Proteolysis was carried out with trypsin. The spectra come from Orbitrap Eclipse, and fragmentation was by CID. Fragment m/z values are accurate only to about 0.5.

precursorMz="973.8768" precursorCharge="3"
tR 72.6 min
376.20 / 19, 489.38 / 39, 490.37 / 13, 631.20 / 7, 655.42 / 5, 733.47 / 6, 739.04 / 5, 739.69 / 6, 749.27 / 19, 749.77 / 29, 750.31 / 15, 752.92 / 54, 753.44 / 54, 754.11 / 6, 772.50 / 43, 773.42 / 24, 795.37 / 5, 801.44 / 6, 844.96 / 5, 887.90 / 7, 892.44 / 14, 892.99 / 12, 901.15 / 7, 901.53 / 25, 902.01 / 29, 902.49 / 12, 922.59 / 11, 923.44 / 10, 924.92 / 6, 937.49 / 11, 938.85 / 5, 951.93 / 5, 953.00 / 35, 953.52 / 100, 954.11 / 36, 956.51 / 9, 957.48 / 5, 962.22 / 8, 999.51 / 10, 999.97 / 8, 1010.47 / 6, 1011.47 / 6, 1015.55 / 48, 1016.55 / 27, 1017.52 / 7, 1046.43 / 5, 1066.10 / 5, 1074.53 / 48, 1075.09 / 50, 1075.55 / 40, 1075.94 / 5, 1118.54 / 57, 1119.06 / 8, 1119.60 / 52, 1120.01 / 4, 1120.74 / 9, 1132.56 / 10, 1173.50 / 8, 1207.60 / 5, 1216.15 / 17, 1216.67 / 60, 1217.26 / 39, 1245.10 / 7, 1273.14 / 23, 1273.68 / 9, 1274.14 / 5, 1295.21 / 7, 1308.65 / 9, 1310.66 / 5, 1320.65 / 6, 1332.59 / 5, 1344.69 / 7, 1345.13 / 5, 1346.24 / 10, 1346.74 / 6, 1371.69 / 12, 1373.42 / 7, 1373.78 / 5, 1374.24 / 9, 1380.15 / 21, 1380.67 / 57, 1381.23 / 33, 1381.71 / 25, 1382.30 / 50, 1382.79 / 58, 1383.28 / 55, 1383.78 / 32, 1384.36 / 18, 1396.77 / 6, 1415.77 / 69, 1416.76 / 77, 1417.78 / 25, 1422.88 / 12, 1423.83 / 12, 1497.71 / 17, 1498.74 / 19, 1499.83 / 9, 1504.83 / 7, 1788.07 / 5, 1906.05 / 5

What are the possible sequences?
  [TMTpro]-ALPADGADGK[TMTpro]PSLPVGAYGAAVSAR | 99%

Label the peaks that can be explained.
{"b1": 376.20, "b2": 489.38, "b2+i": 490.37, "b10(2+)": 752.92, "b5": 772.50, "b5+i": 773.42, "b12(2+)": 844.96, "b13-NH3(2+) or b13-H2O(2+)": 892.99, "b13(2+)": 902.01, "y10": 922.59, "y17(2+)": 953.52, "b15(2+)": 999.51, "y18(2+)": 1010.47, "b8": 1015.55, "b8+i": 1016.55, "y20(2+)": 1075.09, "y12": 1118.54, "y21(2+)": 1132.56, "y23(2+)": 1216.15, "y24(2+)": 1273.14, "b24(2+)": 1373.42, "y15": 1415.77, "b10": 1504.83}

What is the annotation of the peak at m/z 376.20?
m/z 376.20 is due to b1, that is, the first residue (A), charge 1+.

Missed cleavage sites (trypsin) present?
Zero.